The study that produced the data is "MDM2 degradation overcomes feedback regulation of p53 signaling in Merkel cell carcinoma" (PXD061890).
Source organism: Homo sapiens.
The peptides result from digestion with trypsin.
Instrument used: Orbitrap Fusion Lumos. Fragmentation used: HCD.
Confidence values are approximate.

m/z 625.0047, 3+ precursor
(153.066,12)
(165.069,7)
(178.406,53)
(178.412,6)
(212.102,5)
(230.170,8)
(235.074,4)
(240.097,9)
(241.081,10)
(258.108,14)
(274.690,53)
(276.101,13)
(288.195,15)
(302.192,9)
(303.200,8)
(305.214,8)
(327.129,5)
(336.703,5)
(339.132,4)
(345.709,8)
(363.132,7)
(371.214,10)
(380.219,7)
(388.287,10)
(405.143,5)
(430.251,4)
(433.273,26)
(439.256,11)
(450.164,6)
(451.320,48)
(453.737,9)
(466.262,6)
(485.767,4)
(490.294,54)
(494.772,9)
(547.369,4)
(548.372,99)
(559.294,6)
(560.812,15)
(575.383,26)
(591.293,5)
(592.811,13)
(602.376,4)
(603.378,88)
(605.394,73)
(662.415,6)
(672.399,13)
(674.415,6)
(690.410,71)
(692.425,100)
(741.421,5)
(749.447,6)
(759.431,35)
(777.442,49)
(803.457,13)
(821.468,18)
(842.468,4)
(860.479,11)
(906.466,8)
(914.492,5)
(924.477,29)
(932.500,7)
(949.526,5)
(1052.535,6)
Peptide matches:
1. [TMTpro]-QGISSM[Oxidation]QESGPK[TMTpro], 0.99
Modifications: a TMTpro tag on the N-terminus, oxidation on M6 and a TMTpro tag on K12
Molecular formula: C66[13C]14H135N17[15N]4O27S
Calculated mass: 1871.9908 Da
Bonds covered: 11 of 11
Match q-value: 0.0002
Protein match: Transcription initiation factor IIE subunit beta (GTF2E2, P29084)
Residues: 240-251
Protein's organism: Homo sapiens
Measured neutral mass: 1871.992 Da
Fragment assignments:
m/z 235.074: SM[Oxidation] internal
m/z 240.097: QE-H2O internal
m/z 258.108: QE internal
m/z 274.690: y2²⁺
m/z 276.101: M[Oxidation]Q internal
m/z 303.200: y3²⁺
m/z 305.214: tag ion
m/z 363.132: SM[Oxidation]Q internal
m/z 405.143: M[Oxidation]QE internal
m/z 433.273: b1
m/z 450.164: SSM[Oxidation]Q internal
m/z 451.320: y1
m/z 466.262: y6-H2O²⁺
m/z 490.294: b2
m/z 548.372: y2
m/z 575.383: a3
m/z 603.378: b3
m/z 605.394: y3
m/z 662.415: a4
m/z 672.399: b4-H2O
m/z 674.415: y4-H2O
m/z 690.410: b4
m/z 692.425: y4
m/z 749.447: a5
m/z 759.431: b5-H2O
m/z 777.442: b5
m/z 803.457: y5-H2O
m/z 821.468: y5
m/z 860.479: b6-CH4SO
m/z 906.466: b6-H2O
m/z 924.477: b6
m/z 932.500: y6-NH3
m/z 949.526: y6
m/z 1052.535: b7